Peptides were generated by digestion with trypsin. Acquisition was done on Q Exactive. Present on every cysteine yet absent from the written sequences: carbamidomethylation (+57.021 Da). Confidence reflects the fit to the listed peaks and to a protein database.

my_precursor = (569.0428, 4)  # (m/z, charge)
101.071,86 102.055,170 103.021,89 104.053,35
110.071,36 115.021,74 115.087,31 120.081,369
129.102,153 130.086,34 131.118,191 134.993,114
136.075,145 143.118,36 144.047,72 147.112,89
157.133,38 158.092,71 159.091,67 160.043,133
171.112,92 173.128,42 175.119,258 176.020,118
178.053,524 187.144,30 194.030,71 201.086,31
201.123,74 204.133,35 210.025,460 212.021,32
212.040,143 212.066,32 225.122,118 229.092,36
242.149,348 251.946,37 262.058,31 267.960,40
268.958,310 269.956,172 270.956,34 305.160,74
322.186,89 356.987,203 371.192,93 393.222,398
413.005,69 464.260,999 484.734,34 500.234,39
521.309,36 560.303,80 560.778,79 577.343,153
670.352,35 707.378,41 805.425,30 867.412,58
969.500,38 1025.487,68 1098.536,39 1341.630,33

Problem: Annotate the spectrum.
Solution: 175.119 = y1 +R | 322.186 = y2 +F | 393.222 = y3 +A | 464.260 = y4 +A | 577.343 = y5 +L | 805.425 = y7 +NN | 242.149 = b2 +LQ | 371.192 = b3 +E | 500.234 = b4 +E | 158.092 = y1-NH3 | 305.160 = y2-NH3 | 225.122 = b2-NH3 | 101.071 = imm(Q) | 102.055 = imm(E) | 120.081 = imm(F)

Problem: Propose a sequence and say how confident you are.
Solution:
- LQEEIQLREEAENNLAAFR (very high, 99%)

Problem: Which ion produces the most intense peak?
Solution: The ion y4 gives the peak at m/z 464.260; it corresponds to the last 4 residues (AAFR), charge 1+.

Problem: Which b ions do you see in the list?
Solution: b2, b3 and b4.